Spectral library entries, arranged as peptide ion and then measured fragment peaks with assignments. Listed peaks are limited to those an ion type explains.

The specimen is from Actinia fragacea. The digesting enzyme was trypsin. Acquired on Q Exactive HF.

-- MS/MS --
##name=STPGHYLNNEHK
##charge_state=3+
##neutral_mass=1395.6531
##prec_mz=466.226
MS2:
102.055 (int. 13) [imm(E)]
110.071 (int. 100) [imm(H)]
129.102 (int. 39) [y1-H2O]
130.086 (int. 14) [y1-NH3]
136.075 (int. 31) [imm(Y)]
147.112 (int. 19) [y1]
161.092 (int. 68) [a2]
189.086 (int. 43) [b2]
195.088 (int. 12) [int. GH]
266.161 (int. 11) [y2-H2O]
284.170 (int. 21) [y2]
292.139 (int. 24) [int. PGH]
403.531 (int. 17) [y10^3+]
455.202 (int. 19) [int. PGHY]
527.755 (int. 23) [y8^2+]
528.256 (int. 24) [int. HYLN]
556.266 (int. 19) [y9^2+]
604.791 (int. 37) [y10^2+]
624.271 (int. 11) [y5-NH3]
641.296 (int. 20) [y5]
754.381 (int. 22) [y6]
917.439 (int. 28) [y7]
Confidence: 99%

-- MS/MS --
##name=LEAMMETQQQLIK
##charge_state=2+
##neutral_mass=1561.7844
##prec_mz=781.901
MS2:
102.055 (int. 15) [imm(E)]
104.053 (int. 16) [imm(M)]
129.102 (int. 23) [y1-H2O]
130.086 (int. 14) [y1-NH3]
147.112 (int. 34) [y1]
175.090 (int. 17) [int. AM-CO]
203.085 (int. 11) [int. AM]
215.139 (int. 66) [a2]
231.097 (int. 11) [int. ET]
243.133 (int. 100) [b2]
260.196 (int. 14) [y2]
261.089 (int. 11) [int. ME]
314.170 (int. 90) [b3]
501.338 (int. 14) [y4]
629.394 (int. 12) [y5]
757.452 (int. 13) [y6]
858.501 (int. 49) [y7]
987.543 (int. 57) [y8]
1118.585 (int. 61) [y9]
1249.626 (int. 24) [y10]
1320.659 (int. 34) [y11]
Confidence: 99%

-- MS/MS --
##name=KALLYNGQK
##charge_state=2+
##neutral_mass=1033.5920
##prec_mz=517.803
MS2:
101.071 (int. 8) [imm(Q)]
101.108 (int. 7) [a1]
129.102 (int. 100) [y1-H2O]
130.086 (int. 13) [y1-NH3]
136.075 (int. 9) [imm(Y)]
147.113 (int. 17) [y1]
182.129 (int. 5) [b2-H2O]
183.113 (int. 9) [b2-NH3]
200.139 (int. 7) [b2]
258.144 (int. 8) [y2-NH3]
275.171 (int. 5) [y2]
295.212 (int. 5) [b3-H2O]
296.196 (int. 5) [b3-NH3]
298.212 (int. 4) [int. ALL]
313.222 (int. 7) [b3]
332.192 (int. 9) [y3]
426.306 (int. 6) [b4]
429.209 (int. 6) [y4-NH3]
446.234 (int. 14) [y4]
509.289 (int. 9) [p-NH3^2+]
592.272 (int. 4) [y5-NH3]
609.298 (int. 27) [y5]
722.381 (int. 26) [y6]
818.439 (int. 4) [y7-NH3]
835.465 (int. 35) [y7]
889.478 (int. 7) [y8-NH3]
906.502 (int. 39) [y8]
Confidence: 99%

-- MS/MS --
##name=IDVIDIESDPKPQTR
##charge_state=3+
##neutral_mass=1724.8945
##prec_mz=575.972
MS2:
175.118 (int. 21) [y1]
201.123 (int. 50) [a2]
229.118 (int. 69) [b2]
328.186 (int. 33) [b3]
363.716 (int. 25) [y6^2+]
501.276 (int. 45) [y4]
643.319 (int. 27) [y11^2+]
699.863 (int. 23) [y12^2+]
726.424 (int. 100) [y6]
928.481 (int. 21) [y8]
1057.523 (int. 22) [y9]
Confidence: 99%

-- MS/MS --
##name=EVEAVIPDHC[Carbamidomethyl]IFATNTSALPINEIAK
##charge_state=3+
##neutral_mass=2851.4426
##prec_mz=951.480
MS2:
120.080 (int. 8) [imm(F)]
201.086 (int. 10) [int. EA]
201.122 (int. 21) [a2]
211.106 (int. 7) [b2-H2O]
216.097 (int. 9) [int. TN]
229.117 (int. 16) [b2]
300.154 (int. 12) [int. VEA]
325.185 (int. 8) [int. PIN]
340.148 (int. 14) [b3-H2O]
358.158 (int. 15) [b3]
392.730 (int. 12) [y7^2+]
411.185 (int. 23) [b4-H2O]
429.196 (int. 31) [b4]
454.226 (int. 8) [int. PINE]
500.268 (int. 10) [a5]
510.252 (int. 11) [b5-H2O]
528.264 (int. 32) [b5]
567.309 (int. 14) [int. PINEI]
574.316 (int. 9) [y5]
623.256 (int. 8) [int. PDHC[Carbamidomethyl]I]
641.346 (int. 8) [b6]
784.451 (int. 100) [y7]
897.530 (int. 18) [y8]
968.572 (int. 21) [y9]
1055.609 (int. 29) [y10]
1098.045 (int. 9) [y20-NH3^2+]
1154.574 (int. 8) [y21-NH3^2+]
1156.646 (int. 18) [y11]
1263.593 (int. 11) [b11]
1410.658 (int. 8) [b12]
1411.655 (int. 8) [b12 iso1]
Confidence: 90%